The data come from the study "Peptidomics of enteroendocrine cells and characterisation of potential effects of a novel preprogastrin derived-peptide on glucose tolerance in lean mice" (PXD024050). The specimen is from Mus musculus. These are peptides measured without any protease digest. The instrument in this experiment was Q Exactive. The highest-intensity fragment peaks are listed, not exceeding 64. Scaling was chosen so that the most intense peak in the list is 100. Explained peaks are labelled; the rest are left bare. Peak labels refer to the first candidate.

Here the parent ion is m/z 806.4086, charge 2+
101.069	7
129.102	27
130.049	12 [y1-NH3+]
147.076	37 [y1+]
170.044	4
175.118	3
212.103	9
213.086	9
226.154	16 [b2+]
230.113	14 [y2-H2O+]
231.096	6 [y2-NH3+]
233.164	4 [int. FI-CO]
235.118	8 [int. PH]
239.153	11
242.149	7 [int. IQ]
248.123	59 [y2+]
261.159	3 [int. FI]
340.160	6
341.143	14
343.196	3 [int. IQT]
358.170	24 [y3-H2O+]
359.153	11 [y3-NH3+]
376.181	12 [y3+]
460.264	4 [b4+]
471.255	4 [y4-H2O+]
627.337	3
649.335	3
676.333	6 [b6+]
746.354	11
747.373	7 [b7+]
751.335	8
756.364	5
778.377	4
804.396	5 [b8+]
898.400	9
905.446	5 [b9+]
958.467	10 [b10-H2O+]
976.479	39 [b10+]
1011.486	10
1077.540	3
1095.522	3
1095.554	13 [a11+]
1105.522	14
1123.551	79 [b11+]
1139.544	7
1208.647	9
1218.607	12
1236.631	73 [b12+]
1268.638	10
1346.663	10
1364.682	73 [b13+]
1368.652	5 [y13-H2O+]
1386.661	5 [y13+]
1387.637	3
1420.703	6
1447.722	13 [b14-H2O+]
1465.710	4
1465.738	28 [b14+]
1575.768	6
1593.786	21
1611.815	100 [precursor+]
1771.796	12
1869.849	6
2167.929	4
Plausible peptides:
  PKPHSEAGTAFIQTQ, 98%
Modifications: none
Intensity explained: 72%
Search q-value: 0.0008
Source protein: Pyruvate kinase PKM (Pkm, P52480)
Residues: 2-16
Protein's organism: Mus musculus
Neutral mass: 1610.803 Da